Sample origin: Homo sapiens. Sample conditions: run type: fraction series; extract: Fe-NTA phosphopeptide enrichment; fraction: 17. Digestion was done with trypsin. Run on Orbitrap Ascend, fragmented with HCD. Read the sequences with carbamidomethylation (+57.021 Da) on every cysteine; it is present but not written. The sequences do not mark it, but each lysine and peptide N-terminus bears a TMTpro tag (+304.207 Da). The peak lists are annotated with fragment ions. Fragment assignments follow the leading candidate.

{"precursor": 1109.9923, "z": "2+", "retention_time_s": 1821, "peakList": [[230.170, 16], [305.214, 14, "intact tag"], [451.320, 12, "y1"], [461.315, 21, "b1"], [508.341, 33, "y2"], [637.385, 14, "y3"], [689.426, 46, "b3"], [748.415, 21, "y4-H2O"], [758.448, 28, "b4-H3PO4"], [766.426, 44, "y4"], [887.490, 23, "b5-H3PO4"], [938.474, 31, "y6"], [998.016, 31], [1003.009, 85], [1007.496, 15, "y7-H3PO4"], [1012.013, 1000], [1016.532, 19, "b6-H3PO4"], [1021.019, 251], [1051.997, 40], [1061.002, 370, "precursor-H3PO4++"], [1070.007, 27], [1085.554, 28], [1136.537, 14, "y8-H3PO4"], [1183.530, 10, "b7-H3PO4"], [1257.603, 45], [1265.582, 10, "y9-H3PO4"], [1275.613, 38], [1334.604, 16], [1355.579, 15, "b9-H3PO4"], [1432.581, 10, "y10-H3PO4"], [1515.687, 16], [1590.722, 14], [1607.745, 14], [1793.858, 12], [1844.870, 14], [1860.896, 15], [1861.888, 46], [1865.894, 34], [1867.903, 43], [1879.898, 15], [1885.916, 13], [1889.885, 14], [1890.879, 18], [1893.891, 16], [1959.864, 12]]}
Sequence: RVES[+79.9663]EES[+79.9663]GDEEGK (0.99)
Modified residues: phosphorylation on S4 and phosphorylation on S7; Formula: C72[13C]14H143N19[15N]4O40P2; Monoisotopic mass: 2217.9689 Da; Intensity explained: 29%; Backbone bonds with an ion: 7 of 12; Protein: Protein phosphatase 1 regulatory subunit 7 (PPP1R7, Q15435); Residues: 21-33; Organism: Homo sapiens; Order not shown by the fragments: V2-E3, S4-S7, G8-D9